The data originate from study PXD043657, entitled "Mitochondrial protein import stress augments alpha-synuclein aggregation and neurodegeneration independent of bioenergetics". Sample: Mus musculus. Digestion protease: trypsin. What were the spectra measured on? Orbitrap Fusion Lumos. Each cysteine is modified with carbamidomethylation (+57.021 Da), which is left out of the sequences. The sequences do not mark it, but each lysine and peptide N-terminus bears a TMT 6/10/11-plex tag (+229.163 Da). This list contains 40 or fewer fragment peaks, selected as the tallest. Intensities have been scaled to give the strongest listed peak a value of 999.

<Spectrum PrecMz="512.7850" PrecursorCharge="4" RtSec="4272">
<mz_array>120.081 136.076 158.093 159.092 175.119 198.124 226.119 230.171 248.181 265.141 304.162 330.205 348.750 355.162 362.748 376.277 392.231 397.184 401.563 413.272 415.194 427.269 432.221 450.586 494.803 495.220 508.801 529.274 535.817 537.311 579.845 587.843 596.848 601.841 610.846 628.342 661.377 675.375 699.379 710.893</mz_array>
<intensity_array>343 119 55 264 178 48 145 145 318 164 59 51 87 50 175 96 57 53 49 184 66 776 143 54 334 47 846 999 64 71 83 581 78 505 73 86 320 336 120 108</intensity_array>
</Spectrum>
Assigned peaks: 175.119 y_1, 304.162 y_2, 432.221 y_3, 529.274 y_4, 265.141 y_4²⁺, 628.342 y_5, 699.379 y_6, 362.748 b_2²⁺, 427.269 b_3²⁺, 508.801 b_4²⁺, 601.841 b_5²⁺, 401.563 b_5³⁺, 675.375 b_6²⁺, 450.586 b_6³⁺, 710.893 b_7²⁺, 158.093 y_1-NH3, 415.194 y_3-NH3, 198.124 internal-PQ-CO, 226.119 internal-PQ, 355.162 internal-PQE, 120.081 immonium F, 136.076 immonium Y, 159.092 immonium W, 230.171 intact tag
Top candidate: KHEYWFAVPQER
Confidence: almost certain
Modified residues: only the fixed ones; Chemical formula: C91[13C]8H144N22[15N]2O23; Error: +3.1 ppm; Source protein: Oxidation resistance protein 1 (Oxr1, Q4KMM3); Organism: Mus musculus; Residues the ladder does not order: K1-H2